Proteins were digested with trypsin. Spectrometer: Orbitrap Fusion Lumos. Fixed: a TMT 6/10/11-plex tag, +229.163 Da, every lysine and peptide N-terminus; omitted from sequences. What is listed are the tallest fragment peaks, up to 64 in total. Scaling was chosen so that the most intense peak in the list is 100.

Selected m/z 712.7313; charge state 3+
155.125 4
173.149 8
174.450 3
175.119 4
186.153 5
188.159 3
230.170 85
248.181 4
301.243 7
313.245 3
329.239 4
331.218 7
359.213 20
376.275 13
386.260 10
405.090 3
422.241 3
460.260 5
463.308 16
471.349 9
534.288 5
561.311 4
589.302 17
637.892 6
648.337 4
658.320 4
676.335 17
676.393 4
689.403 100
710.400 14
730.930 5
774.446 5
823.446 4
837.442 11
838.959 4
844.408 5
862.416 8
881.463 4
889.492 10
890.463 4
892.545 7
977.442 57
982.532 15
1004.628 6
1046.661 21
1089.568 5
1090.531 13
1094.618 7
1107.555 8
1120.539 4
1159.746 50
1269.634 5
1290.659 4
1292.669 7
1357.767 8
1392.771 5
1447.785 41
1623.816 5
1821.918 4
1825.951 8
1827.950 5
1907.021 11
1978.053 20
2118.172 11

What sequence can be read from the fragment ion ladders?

Precursor m/z 712.7313 at 3+ works out to 2135.172 Da neutral mass.

y ladder, read from the C-terminal end, beginning with water plus a proton (19.018):
y1 376.275: +357.257 = K(+229.16)
y2 463.308: +87.033 = S
y4 689.403: +226.095 = possibly E + P
y5 1046.661: +357.258 = K(+229.16)
y6 1159.746: +113.085 = L/I
From the last y ion to the whole peptide (MH+): 976.43 = a gap, not read here

Reading from the N-terminal end, the b series starts at a proton (1.007):
b1 359.213: +358.206 = E with the terminal +229.16
b2 460.260: +101.047 = T
b3 589.302: +129.042 = E
b4 676.335: +87.033 = S
b5 862.416: +186.081 = W
b6 977.442: +115.026 = D
b7 1090.531: +113.089 = L/I
b8 1447.785: +357.254 = K(+229.16)

These singly charged ions give only part of the sequence: ETESWDLK{226.095}SK. Read L as L or I.

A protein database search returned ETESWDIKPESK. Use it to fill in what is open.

Gap 226.095 -> PE (226.095)
Calculated mass 2135.172 Da; observed 2135.172 Da.

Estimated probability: 99%
Annotated peaks: y1 +K 376.28, y2 +S 463.31, y4 +PE 689.40, y5 +K 1046.66, y6 +I 1159.75, y7^2+ +D 637.89, y8^2+ +W 730.93, y9^2+ +S 774.45, y11^2+ +TE 889.49, b1 +E 359.21, b2 +T 460.26, b3 +E 589.30, b4 +S 676.34, b5 +W 862.42, b6 +D 977.44, b7 +I 1090.53, b8 +K 1447.79, b10^2+ +PE 837.44, b4-H2O 658.32, b5-H2O 844.41, a1 331.22, a3 561.31, a4 648.34, int IK 471.35, cleaved tag 230.17